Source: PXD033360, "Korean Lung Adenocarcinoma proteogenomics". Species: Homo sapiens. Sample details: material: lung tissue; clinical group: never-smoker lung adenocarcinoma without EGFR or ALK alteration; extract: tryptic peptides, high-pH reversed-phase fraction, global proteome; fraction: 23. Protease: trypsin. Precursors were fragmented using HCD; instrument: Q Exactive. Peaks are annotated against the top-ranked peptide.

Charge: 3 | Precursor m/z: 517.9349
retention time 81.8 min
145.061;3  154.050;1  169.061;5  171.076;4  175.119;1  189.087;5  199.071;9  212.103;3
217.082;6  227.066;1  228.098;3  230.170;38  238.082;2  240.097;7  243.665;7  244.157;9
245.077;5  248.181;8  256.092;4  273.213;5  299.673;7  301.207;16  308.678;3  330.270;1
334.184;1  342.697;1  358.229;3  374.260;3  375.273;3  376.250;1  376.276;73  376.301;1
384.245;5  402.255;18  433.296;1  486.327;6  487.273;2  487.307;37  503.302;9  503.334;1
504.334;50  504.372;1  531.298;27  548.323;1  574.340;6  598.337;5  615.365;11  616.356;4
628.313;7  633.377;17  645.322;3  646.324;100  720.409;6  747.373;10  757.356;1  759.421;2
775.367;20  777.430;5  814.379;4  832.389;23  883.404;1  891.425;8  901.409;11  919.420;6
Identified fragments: {"y1 +K(tmt)": 376.276, "y2 +Q": 504.334, "y3 +E": 633.377, "y4 +S": 720.409, "y5 +G": 777.430, "b1 +(tmt)-A": 301.207, "b2 +T": 402.255, "b3 +E": 531.298, "b4 +D": 646.324, "b5 +E": 775.367, "b6 +G": 832.389, "b7 +S": 919.420, "y2-H2O": 486.327, "y2-NH3": 487.307, "y2-NH3++": 244.157, "y3-H2O": 615.365, "y3-NH3": 616.356, "y3-NH3++": 308.678, "y5-H2O": 759.421, "b2-H2O": 384.245, "b4-H2O": 628.313, "b5-H2O": 757.356, "b6-H2O": 814.379, "b7-H2O": 901.409, "a1": 273.213, "a2": 374.260, "a3": 503.302, "a5": 747.373, "a7": 891.425, "GS internal": 145.061, "SE-CO internal": 189.087, "SE-H2O internal": 199.071, "SE internal": 217.082, "ED-H2O internal": 227.066, "ED internal": 245.077, "tag ion": 230.170}
Proposed sequence: (tmt)-ATEDEGSEQK(tmt)
Estimated probability: 99%
Also possible: -
Mods: a TMT 6/10/11-plex tag on the N-terminus and a TMT 6/10/11-plex tag on K10
Formula: C58[13C]8H108N14[15N]2O26
Precursor error: -0.1 ppm
Backbone bonds with an ion: 9 of 9
Order not shown by the fragments: none